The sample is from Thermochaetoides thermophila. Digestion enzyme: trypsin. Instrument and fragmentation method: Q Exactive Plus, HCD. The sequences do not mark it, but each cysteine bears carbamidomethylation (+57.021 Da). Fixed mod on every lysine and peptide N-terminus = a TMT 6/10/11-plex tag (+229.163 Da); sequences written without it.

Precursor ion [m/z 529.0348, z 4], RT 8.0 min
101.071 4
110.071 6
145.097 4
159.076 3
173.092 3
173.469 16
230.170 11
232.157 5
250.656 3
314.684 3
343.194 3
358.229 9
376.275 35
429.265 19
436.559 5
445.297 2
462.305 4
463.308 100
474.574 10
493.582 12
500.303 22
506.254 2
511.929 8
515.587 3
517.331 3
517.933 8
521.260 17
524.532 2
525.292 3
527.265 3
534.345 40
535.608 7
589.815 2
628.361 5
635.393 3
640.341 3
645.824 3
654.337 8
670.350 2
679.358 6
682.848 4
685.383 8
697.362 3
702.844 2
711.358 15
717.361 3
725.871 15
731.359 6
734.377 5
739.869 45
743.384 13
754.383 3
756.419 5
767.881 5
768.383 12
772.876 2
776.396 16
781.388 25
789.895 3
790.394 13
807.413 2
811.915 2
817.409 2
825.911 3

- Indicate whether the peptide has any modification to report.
  None.

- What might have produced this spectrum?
  QAAQGAHREEGGGTASK
Certainty: 0.99

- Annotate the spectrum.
  376.275: y1, 463.308: y2, 232.157: y2++, 534.345: y3, 635.393: y4, 679.358: y11++, 743.384: y13++, 807.413: y14++, 358.229: b1, 429.265: b2, 500.303: b3, 628.361: b4, 685.383: b5, 756.419: b6, 525.292: b8++, 589.815: b9++, 654.337: b10++, 436.559: b10+++, 682.848: b11++, 711.358: b12++, 474.574: b12+++, 739.869: b13++, 493.582: b13+++, 790.394: b14++, 527.265: b14+++, 825.911: b15++, 445.297: y2-H2O, 670.350: y11-H2O++, 734.377: y13-H2O++, 645.824: b10-NH3++, 702.844: b12-NH3++, 731.359: b13-NH3++, 781.388: b14-H2O++, 524.532: prec-H2O++++, 145.097: TA-CO internal, 159.076: GT internal, 173.092: TA internal, 101.071: immonium Q, 110.071: immonium H, 230.170: intact tag

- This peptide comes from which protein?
  Lethal giant larvae (Lgl)-like C-terminal domain-containing protein (CTHT_0016850, G0S2D5, Chaetomium thermophilum), residues 987 to 1003.

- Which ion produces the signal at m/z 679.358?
  The peak at m/z 679.358 comes from y11++, that is, the last 11 residues (HREEGGGTASK), charge 2+.

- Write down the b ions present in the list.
  b1, b2, b3, b4, b5, b6, b8, b9, b10, b11, b12, b13, b14 and b15.

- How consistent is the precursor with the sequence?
  The error is +1.1 ppm relative to the theoretical m/z of 529.0342.